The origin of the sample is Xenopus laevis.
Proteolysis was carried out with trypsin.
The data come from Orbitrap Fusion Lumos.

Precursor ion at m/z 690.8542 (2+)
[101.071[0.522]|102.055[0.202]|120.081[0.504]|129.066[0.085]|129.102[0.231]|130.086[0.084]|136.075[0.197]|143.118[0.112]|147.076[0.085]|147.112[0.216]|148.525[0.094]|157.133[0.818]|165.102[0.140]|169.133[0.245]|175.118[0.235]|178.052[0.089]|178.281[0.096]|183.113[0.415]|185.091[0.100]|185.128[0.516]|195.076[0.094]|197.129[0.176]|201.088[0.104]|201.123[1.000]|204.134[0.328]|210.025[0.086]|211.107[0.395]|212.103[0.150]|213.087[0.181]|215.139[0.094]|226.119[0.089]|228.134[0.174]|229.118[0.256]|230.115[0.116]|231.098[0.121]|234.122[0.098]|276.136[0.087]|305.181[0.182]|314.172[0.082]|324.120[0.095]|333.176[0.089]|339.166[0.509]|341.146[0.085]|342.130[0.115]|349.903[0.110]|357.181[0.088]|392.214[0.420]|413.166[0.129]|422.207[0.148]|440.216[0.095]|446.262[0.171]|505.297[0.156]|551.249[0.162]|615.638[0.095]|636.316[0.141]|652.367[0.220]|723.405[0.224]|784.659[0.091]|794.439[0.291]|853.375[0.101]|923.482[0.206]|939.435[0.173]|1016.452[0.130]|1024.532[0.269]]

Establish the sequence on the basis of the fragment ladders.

Precursor (2+) at m/z 690.8542: neutral mass 1379.694 Da.

The y-ion series, read from the C-terminus, with a start of 19.018 (water plus a proton):
y1 147.112: +128.094 = K
y3 305.181: +158.069 = a gap that could be A + S, or G + T
y4 392.214: +87.033 = S
y5 505.297: +113.083 = L/I
y6 652.367: +147.070 = F
y7 723.405: +71.038 = A
y8 794.439: +71.034 = A
y9 923.482: +129.043 = E
y10 1024.532: +101.050 = T
Subtract the last y ion from the whole peptide (MH+): 356.17 = an open gap

b series | from N-terminus | start H+ (1.007):
b2 229.118: +228.111 = a gap that could be D + L/I, or E + V, or M + P
b3 357.181: +128.063 = Q

Together the steps give (228.111 Da)QTEAAFLS(158.069 Da)K, with each open stretch written as its mass. Leu and Ile weigh the same, so both are written L.

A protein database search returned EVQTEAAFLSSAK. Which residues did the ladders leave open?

EV accounts for the 228.111 gap (calc. 228.111).
SA accounts for the 158.069 gap (calc. 158.069).
Whole peptide: calculated 1379.693 Da, measured 1379.694.

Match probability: 0.99
Fragment assignments: 101.071 (Imm-Q), 102.055 (a1), 120.081 (Imm-F), 129.102 (y1-H2O), 130.086 (y1-NH3), 147.112 (y1), 201.088 (internal-EA), 201.123 (a2), 211.107 (b2-H2O), 212.103 (internal-QT-H2O), 213.087 (internal-TE-H2O), 228.134 (internal-VQ), 229.118 (b2), 230.115 (internal-QT), 231.098 (internal-TE), 305.181 (y3), 339.166 (b3-H2O), 357.181 (b3), 392.214 (y4), 440.216 (b4-H2O), 505.297 (y5), 652.367 (y6), 723.405 (y7), 794.439 (y8), 923.482 (y9), 1024.532 (y10)